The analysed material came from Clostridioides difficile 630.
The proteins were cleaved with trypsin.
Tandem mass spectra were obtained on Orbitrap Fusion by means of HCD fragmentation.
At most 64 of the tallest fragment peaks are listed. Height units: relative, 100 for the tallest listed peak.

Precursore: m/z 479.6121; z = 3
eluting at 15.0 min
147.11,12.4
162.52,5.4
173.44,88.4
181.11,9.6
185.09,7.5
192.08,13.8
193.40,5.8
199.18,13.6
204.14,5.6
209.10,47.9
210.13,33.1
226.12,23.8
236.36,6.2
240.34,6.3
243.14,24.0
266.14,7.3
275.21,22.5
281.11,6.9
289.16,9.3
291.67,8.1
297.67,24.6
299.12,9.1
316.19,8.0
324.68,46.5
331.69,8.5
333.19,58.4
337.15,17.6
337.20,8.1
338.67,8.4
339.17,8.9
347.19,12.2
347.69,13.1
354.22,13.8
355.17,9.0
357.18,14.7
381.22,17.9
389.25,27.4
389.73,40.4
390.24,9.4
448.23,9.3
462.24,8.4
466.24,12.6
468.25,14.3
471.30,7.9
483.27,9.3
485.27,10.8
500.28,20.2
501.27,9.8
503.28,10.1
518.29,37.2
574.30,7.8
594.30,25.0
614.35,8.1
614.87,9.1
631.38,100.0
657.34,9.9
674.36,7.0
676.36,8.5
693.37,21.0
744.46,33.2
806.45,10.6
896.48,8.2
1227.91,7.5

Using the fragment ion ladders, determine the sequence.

Precursor (3+) at m/z 479.6121: neutral mass 1435.814 Da.

Reading the y ions from the C-terminus, with water plus a proton (19.018) as the start:
y1 147.11: +128.09 = K
y2 275.21: +128.10 = K
y3 389.25: +114.04 = N
y4 518.29: +129.04 = E
y5 631.38: +113.09 = L/I
y6 744.46: +113.08 = L/I
From the last y ion to the intact peptide (MH+): 692.36 = residues not identified by this step

b series (read from the N-terminus; start 1.007, a proton):
b2 209.10: +208.09 = a gap, perhaps A + H
b3 337.20: +128.10 = K
b4 466.24: +129.04 = E
b5 594.30: +128.06 = Q
b6 693.37: +99.07 = V
b7 806.45: +113.08 = L/I

The steps fix [208.09]KEQVLLENKK, where a mass stands for residues that they leave open. L stands for leucine or isoleucine, which have the same mass.

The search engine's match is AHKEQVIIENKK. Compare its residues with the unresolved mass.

208.09: AH, 208.096 by calculation
Peptide mass: 1435.815 Da (calculated).

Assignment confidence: 99%
Peak annotations: {"147.11": "y1+", "181.11": "a2+", "209.10": "b2+", "275.21": "y2+", "316.19": "y5++", "337.20": "b3+", "338.67": "b6-NH3++", "347.19": "b6++", "357.18": "internal-EQV", "389.25": "y3+", "448.23": "b4-H2O+", "466.24": "b4+", "485.27": "internal-KEQV", "500.28": "y4-H2O+", "501.27": "y4-NH3+", "518.29": "y4+", "594.30": "b5+", "614.35": "y5-NH3+", "614.87": "y10++", "631.38": "y5+", "693.37": "b6+", "744.46": "y6+", "806.45": "b7+"}